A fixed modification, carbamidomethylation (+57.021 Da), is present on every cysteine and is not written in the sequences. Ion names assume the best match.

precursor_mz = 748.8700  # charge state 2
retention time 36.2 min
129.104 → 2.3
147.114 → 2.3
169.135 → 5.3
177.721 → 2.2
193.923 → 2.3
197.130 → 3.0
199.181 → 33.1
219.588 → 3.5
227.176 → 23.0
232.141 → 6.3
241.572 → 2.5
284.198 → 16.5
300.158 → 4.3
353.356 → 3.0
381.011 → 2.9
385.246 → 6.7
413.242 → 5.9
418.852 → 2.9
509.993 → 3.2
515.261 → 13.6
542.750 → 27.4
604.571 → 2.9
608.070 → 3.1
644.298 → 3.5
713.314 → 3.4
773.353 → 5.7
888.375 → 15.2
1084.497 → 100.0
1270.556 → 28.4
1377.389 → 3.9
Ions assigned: y2 +GR (232.141), y5 +GPE (515.261), y6 +E (644.298), y7 +E (773.353), y8 +D (888.375), y10 +PV (1084.497), y10^2 (542.750), y12 +GE (1270.556), b2 +LL (227.176), b3 +G (284.198), b4 +E (413.242), a2 (199.181), a4 (385.246), internal-PV-CO (169.135), internal-PV (197.130), internal-LGE (300.158)
Putative peptide: LLGEPVDEEGPEGR
ID confidence: secure
PTMs: none
Calculated monoisotopic mass: 1495.7155 Da
Mass error: +6.7 ppm
Explained intensity: 88%
Taxon: Homo sapiens
Order taken from the database: P5-V6, G10-E12, G13-R14

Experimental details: The origin of the sample is Homo sapiens. Proteins were cut into peptides with trypsin. The spectra were recorded with HCD fragmentation.